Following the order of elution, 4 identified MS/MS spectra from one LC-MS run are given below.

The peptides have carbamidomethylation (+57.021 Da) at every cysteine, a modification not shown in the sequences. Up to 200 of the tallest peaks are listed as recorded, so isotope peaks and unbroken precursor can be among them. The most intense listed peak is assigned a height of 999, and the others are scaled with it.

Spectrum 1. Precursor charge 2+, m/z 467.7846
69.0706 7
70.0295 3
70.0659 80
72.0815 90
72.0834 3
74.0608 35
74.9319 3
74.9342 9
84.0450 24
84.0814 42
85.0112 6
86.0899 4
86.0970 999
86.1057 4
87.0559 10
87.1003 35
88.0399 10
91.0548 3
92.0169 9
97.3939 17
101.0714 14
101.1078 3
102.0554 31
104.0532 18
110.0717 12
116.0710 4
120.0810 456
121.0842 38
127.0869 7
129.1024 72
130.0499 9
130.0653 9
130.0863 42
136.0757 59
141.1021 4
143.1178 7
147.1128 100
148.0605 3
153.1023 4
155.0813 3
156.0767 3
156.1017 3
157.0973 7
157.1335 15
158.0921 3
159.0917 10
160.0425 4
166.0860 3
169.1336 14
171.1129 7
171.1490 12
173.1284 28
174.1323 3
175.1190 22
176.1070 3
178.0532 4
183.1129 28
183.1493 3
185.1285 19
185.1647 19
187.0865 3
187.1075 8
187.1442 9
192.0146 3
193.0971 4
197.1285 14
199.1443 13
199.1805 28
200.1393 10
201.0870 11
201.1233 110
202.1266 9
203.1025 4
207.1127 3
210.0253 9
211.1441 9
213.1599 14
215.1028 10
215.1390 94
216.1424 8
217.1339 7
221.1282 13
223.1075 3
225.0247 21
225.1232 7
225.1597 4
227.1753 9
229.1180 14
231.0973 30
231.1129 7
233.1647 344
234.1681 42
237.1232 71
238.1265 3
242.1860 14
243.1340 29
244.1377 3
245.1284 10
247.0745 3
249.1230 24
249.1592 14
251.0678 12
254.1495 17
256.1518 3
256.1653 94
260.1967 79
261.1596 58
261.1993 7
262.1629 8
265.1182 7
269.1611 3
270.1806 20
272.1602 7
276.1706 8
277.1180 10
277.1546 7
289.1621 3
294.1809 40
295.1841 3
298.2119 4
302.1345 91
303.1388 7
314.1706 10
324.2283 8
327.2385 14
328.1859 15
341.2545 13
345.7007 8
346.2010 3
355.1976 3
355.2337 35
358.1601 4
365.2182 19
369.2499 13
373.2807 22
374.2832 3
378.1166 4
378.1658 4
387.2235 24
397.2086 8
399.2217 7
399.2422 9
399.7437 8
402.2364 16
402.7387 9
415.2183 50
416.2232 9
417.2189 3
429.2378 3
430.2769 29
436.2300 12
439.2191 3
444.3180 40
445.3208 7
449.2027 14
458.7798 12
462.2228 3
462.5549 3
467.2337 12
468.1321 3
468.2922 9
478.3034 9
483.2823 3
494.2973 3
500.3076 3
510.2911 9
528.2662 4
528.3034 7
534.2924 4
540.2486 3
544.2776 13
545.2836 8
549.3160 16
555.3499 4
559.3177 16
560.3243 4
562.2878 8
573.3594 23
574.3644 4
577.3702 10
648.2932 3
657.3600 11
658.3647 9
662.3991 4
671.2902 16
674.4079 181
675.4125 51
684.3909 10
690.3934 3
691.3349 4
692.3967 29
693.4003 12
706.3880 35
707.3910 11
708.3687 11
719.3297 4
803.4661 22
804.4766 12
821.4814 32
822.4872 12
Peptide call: LFTEAILK (near certain)
Modifications: none | Calculated mass: 933.5535 Da | Matched intensity: 64% | Protein's organism: Porites lobata | Neutral mass: 933.555 Da
Annotation: y1 147.1128, y2 260.1967, y3 373.2807, y4 444.3180, y5 573.3594, y6 674.4079, y7 821.4814, b2 261.1596, b5 562.2878, y1-18 129.1024, y1-17 130.0863, y2-18 242.1860, y5-18 555.3499, y7-18 803.4661, y7-18^2 402.2364, b5-18 544.2776, b6-18 657.3600, a2 233.1647, a5 534.2924, p-18^2 458.7798, int AI-28 157.1335, int AI 185.1285, int IL-28 199.1805, int EA 201.0870, int TE-28 203.1025, int FT-28 221.1282, int IL 227.1753, int TE 231.0973, int FT-18 231.1129, int FT 249.1230, int AIL 298.2119, int TEA 302.1345, int EAI 314.1706, int FTE 378.1658, int TEAI 415.2183, int FTEA 449.2027, imm T 74.0608, imm E-18 84.0450, imm K-17 84.0814, imm L/I 86.0970, imm K 101.1078, imm E 102.0554, imm F 120.0810, imm L/I M+1 87.1003, imm F M+1 121.0842, a2 M+1 234.1681, y2 M+1 261.1993, b2 M+1 262.1629, int TEA M+1 303.1388, y3 M+1 374.2832, y7-18^2 M+1 402.7387, int TEAI M+1 416.2232, y4 M+1 445.3208, b5-18 M+1 545.2836, y5 M+1 574.3644, b6-18 M+1 658.3647, y6 M+1 675.4125, y7-18 M+1 804.4766, y7 M+1 822.4872
Another precursor seems to contribute: LEDVLAFK (2+, m/z 467.77): b2 243.1340, y2 294.1809, b3 358.1601, y3 365.2182, y4 478.3034, y5 577.3702, y6 692.3967

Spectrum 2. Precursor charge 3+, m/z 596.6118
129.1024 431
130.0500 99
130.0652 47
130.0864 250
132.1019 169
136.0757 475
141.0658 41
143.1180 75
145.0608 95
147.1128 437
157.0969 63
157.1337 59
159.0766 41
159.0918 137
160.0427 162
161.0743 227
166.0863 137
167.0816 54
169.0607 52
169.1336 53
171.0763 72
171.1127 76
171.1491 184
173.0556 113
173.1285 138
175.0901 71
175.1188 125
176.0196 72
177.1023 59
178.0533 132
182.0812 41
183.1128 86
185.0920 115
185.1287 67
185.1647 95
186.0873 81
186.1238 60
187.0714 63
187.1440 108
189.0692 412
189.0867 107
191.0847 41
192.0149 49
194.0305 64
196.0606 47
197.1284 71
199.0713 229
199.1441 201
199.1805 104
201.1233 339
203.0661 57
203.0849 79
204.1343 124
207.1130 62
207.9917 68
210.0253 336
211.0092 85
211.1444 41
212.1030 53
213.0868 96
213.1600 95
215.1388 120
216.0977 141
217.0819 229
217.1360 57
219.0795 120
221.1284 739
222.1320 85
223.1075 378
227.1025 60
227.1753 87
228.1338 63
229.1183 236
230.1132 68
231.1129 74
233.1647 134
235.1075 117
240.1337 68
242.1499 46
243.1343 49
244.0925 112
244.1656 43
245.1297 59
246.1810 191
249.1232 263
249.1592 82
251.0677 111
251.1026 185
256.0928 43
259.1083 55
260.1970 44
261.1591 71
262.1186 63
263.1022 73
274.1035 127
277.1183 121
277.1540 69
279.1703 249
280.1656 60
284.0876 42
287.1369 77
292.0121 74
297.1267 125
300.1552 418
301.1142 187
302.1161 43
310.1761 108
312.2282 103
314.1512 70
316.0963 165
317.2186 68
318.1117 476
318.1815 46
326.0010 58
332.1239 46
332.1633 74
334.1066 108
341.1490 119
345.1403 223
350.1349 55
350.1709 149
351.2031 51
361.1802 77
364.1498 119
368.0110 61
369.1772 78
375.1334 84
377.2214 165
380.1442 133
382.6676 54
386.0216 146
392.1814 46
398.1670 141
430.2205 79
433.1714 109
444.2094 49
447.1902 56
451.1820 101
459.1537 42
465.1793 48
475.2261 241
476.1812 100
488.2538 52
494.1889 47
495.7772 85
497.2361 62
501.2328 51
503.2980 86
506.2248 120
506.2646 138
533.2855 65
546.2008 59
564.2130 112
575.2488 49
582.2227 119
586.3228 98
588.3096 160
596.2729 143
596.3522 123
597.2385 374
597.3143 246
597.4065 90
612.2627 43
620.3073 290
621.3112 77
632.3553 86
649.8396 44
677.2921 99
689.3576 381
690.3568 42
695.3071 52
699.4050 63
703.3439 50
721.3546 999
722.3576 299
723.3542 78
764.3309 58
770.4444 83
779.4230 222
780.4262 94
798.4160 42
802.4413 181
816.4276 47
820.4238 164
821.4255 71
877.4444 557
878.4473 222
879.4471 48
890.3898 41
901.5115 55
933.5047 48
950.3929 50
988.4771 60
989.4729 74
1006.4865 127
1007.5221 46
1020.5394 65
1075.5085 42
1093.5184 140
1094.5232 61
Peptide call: TFDSMLSEGVTNEMVK (near certain)
Modifications: none | Calculated mass: 1786.8117 Da | Matched intensity: 34% | Protein's organism: Porites lobata | Neutral mass: 1786.814 Da
Annotation: y1 147.1128, y2 246.1810, y3 377.2214, y4 506.2646, y5 620.3073, y6 721.3546, y6^2 361.1802, y7 820.4238, y8 877.4444, y9 1006.4865, y10 1093.5184, b2 249.1232, b3 364.1498, b4 451.1820, b5 582.2227, b6 695.3071, y1-18 129.1024, y1-17 130.0864, y4-18 488.2538, y6-18 703.3439, y8-18^2 430.2205, y9-18 988.4771, y10-18 1075.5085, b2-18 231.1129, b4-18 433.1714, b5-18 564.2130, b6-18 677.2921, b7-18 764.3309, b9-18 950.3929, a2 221.1284, int SEG-18 256.0928, int SEG 274.1035, int SML-18 314.1512, int DSM-18 316.0963, int FDS-18 332.1239, int SML 332.1633, int DSM 334.1066, int TNE 345.1403, int FDS 350.1349, int NEM 375.1334, int VTNE 444.2094, int DSML 447.1902, int TNEM 476.1812, a2 M+1 222.1320, y5 M+1 621.3112, y6 M+1 722.3576, y6 M+2 723.3542, y7 M+1 821.4255, y8 M+1 878.4473, y8 M+2 879.4471, y9-18 M+1 989.4729, y10 M+1 1094.5232

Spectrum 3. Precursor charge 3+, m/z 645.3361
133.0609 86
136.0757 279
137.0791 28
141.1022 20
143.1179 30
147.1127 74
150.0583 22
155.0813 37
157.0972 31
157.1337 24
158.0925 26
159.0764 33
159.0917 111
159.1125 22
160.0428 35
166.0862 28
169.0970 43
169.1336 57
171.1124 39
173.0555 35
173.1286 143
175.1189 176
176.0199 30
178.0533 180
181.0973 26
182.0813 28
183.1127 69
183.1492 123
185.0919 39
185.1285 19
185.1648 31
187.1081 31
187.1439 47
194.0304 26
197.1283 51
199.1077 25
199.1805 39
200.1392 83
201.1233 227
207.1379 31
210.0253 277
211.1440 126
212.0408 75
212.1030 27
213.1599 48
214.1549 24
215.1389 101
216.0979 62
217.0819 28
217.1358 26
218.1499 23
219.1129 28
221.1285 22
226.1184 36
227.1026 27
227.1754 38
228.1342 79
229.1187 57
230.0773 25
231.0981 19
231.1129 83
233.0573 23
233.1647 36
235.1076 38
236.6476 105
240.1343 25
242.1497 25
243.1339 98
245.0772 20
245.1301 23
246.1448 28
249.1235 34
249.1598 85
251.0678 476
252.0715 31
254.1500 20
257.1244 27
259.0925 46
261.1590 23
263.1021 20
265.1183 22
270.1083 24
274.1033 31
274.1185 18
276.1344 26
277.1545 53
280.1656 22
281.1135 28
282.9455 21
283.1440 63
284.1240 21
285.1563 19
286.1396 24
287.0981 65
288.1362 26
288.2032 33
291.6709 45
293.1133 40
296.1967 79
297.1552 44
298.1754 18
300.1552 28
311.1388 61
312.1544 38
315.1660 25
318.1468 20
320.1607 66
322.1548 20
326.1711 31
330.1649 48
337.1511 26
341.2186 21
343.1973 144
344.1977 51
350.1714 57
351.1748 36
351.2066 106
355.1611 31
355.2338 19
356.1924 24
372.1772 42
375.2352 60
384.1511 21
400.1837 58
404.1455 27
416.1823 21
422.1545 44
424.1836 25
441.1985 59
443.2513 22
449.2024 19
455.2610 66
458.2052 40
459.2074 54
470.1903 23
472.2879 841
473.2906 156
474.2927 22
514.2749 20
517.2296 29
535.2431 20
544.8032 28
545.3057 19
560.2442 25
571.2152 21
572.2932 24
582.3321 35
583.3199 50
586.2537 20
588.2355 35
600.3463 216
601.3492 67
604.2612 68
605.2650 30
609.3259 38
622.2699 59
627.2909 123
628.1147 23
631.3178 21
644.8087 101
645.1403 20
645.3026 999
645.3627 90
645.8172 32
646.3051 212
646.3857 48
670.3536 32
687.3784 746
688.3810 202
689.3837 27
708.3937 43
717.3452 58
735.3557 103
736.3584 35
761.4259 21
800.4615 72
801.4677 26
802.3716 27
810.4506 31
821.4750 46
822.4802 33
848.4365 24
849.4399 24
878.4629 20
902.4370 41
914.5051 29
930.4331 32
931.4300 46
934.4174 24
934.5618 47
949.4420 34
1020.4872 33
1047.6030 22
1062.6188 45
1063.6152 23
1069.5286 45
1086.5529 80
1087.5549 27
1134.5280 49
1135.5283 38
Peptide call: ISLEEYLGDNLSQPSLR (near certain)
Modifications: none | Calculated mass: 1932.9793 Da | Matched intensity: 46% | Protein's organism: Porites lobata | Neutral mass: 1932.986 Da
Annotation: y1 175.1189, y2 288.2032, y3 375.2352, y4 472.2879, y4^2 236.6476, y5 600.3463, y6 687.3784, y7 800.4615, y8 914.5051, y10 1086.5529, b2 201.1233, b4 443.2513, b5 572.2932, b6 735.3557, b7 848.4365, b9 1020.4872, b10 1134.5280, y1-17 158.0925, y4-17 455.2610, y4-17^2 228.1342, y5-18 582.3321, y5-17 583.3199, y5-18^2 291.6709, y6-17 670.3536, y10-17 1069.5286, y16-17^2 902.4370, b2-18 183.1127, b3-18 296.1967, b6-18 717.3452, a2 173.1286, int LG-28 143.1179, int PS-28 157.0972, int LG 171.1124, int GD 173.0555, int PS 185.0919, int LE-28 215.1389, int SQ 216.0979, int QP 226.1184, int DN 230.0773, int EE-28 231.0981, int LE 243.1339, int YL-28 249.1598, int EE 259.0925, int EY-28 265.1183, int YL 277.1545, int PSL-18 280.1656, int LGD 286.1396, int GDN 287.0981, int EY 293.1133, int NLS-18 297.1552, int PSL 298.1754, int SLE-18 312.1544, int NLS 315.1660, int SLE 330.1649, int LEE 372.1772, int LGDN 400.1837, int EEY-18 404.1455, int EEY 422.1545, int YLGD 449.2024, int SLEE 459.2074, int LEEY 535.2431, imm Y 136.0757, imm Y M+1 137.0791, y4 M+1 473.2906, y4 M+2 474.2927, y5 M+1 601.3492, y6 M+1 688.3810, y6 M+2 689.3837, b6 M+1 736.3584, y7 M+1 801.4677, b7 M+1 849.4399, y10 M+1 1087.5549, b10 M+1 1135.5283

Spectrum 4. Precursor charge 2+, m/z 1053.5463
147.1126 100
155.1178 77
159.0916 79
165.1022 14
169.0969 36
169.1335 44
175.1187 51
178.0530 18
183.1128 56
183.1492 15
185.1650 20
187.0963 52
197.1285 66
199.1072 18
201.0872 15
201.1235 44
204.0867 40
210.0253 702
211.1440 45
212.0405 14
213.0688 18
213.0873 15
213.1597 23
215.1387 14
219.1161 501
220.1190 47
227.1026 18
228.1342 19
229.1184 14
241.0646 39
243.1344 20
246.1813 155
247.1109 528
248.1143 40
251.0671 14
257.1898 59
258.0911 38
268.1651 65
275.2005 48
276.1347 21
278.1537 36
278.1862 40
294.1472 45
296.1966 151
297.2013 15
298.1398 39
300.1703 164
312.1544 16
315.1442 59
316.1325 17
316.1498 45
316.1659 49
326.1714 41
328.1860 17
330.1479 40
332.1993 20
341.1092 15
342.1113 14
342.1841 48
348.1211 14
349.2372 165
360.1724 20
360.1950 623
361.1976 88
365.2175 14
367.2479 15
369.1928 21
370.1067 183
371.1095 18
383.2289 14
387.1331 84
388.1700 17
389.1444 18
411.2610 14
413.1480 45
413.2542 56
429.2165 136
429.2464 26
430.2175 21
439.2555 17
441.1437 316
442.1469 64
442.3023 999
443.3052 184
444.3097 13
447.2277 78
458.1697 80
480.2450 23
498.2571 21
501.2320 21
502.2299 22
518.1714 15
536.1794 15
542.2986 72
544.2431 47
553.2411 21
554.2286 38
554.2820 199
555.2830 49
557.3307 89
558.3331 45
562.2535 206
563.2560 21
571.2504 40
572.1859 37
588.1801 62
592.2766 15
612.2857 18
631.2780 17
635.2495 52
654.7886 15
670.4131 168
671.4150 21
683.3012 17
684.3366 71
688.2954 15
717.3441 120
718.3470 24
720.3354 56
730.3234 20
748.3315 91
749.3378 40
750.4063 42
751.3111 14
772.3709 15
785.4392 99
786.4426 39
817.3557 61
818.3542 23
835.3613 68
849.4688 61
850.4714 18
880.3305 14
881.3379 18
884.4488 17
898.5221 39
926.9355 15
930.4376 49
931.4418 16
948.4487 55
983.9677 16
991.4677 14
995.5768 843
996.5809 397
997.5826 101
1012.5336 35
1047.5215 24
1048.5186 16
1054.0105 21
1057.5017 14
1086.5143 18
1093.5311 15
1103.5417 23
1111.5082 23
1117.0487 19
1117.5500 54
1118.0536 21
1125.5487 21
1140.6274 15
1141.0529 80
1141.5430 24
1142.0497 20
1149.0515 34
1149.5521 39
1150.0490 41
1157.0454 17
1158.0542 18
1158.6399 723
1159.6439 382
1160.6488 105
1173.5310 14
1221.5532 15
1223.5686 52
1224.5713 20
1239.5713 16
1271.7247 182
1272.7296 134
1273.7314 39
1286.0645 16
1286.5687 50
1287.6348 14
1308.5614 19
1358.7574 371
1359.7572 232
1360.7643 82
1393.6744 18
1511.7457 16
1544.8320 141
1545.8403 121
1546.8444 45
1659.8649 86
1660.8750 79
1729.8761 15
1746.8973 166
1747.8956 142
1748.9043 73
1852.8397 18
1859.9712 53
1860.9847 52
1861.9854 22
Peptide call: M(ox)VLSDWSIYPLDLDPVVK (near certain)
Modifications: oxidation on M1 | Calculated mass: 2105.0755 Da | Matched intensity: 69% | Neutral mass: 2105.078 Da
Annotation: y1 147.1126, y2 246.1813, y4 442.3023, y5 557.3307, y6 670.4131, y7 785.4392, y8 898.5221, y9 995.5768, y10 1158.6399, y11 1271.7247, y12 1358.7574, y13 1544.8320, y14 1659.8649, y15 1746.8973, y16 1859.9712, b2 247.1109, b3 360.1950, b4 447.2277, b5 562.2535, b6 748.3315, b7 835.3613, b8 948.4487, b9 1111.5082, y10-18 1140.6274, y15-17 1729.8761, b2-64 183.1128, b3-64 296.1966, b3-18 342.1841, b4-64 383.2289, b4-18 429.2165, b5-64 498.2571, b5-18 544.2431, b6-64 684.3366, b6-18 730.3234, b7-18 817.3557, b8-64 884.4488, b8-18 930.4376, a2 219.1161, a3 332.1993, a6 720.3354, int PV-28 169.1335, int PL-28 183.1492, int VL-28 185.1650, int PV 197.1285, int LS 201.1235, int PL 211.1440, int DP 213.0873, int VL 213.1597, int LD 229.1184, int LSD-18 298.1398, int DPV 312.1544, int LSD 316.1498, int PLD 326.1714, int SDW 389.1444, int PLDL 439.2555, int LSDW 502.2299, int PLDLD 554.2820, imm W 159.0916, a2 M+1 220.1190, b2 M+1 248.1143, b3-64 M+1 297.2013, b3 M+1 361.1976, b4-18 M+1 430.2175, y4 M+1 443.3052, y4 M+2 444.3097, int PLDLD M+1 555.2830, y5 M+1 558.3331, b5 M+1 563.2560, y6 M+1 671.4150, b6 M+1 749.3378, y7 M+1 786.4426, b7-18 M+1 818.3542, b8-18 M+1 931.4418, y9 M+1 996.5809, y9 M+2 997.5826, y10 M+1 1159.6439, y10 M+2 1160.6488, y11 M+1 1272.7296, y11 M+2 1273.7314, y12 M+1 1359.7572, y12 M+2 1360.7643, y13 M+1 1545.8403, y13 M+2 1546.8444, y14 M+1 1660.8750, y15 M+1 1747.8956, y15 M+2 1748.9043, y16 M+1 1860.9847, y16 M+2 1861.9854

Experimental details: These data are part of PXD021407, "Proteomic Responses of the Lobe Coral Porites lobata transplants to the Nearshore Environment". Sample from Porites lobata. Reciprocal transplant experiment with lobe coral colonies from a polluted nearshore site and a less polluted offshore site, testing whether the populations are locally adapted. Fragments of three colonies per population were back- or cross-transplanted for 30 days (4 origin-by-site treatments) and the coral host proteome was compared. Experimental condition: material: coral fragment; extract: host S9 post-mitochondrial protein fraction, tryptic digest. The digest was prepared with trypsin. Mass spectrometer: Q Exactive. Fragmentation method: HCD.